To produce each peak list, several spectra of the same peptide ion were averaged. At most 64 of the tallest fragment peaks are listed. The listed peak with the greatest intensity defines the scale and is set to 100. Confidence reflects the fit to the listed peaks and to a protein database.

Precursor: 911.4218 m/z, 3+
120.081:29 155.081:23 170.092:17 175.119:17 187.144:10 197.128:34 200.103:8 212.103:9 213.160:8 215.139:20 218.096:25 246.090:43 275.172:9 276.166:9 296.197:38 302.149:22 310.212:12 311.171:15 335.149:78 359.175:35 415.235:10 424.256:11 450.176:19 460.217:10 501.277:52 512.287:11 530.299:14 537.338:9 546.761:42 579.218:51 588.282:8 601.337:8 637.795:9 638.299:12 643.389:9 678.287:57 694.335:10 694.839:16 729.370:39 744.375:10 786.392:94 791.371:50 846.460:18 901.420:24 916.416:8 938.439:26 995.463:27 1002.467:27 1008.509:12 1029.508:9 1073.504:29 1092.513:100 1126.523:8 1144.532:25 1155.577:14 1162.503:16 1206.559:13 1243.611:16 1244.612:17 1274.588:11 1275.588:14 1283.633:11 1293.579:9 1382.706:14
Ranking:
  ITVFSLAQDFDN[Deamidated]SSNPGFLVEDC[Carbamidomethyl]R, probability 0.98
Molecular formula: C119H178N30O42S | Backbone bonds with an ion: 12 of 23
Annotation: 120.081 -> imm F | 155.081 -> internal PG | 175.119 -> y1 | 187.144 -> a2 | 197.128 -> b2-H2O | 200.103 -> internal AQ | 212.103 -> internal NP | 213.160 -> internal LV | 215.139 -> b2 | 296.197 -> b3-H2O | 302.149 -> internal PGF | 335.149 -> y2 | 415.235 -> internal PGFL | 450.176 -> y3 | 530.299 -> b5-H2O | 546.761 -> y9++ | 579.218 -> y4 | 678.287 -> y5 | 791.371 -> y6 | 938.439 -> y7 | 995.463 -> y8 | 1092.513 -> y9 | 1206.559 -> y10 | 1275.588 -> y11-H2O | 1293.579 -> y11

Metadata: Species sampled: Escherichia coli. MS2 fragmentation method: HCD.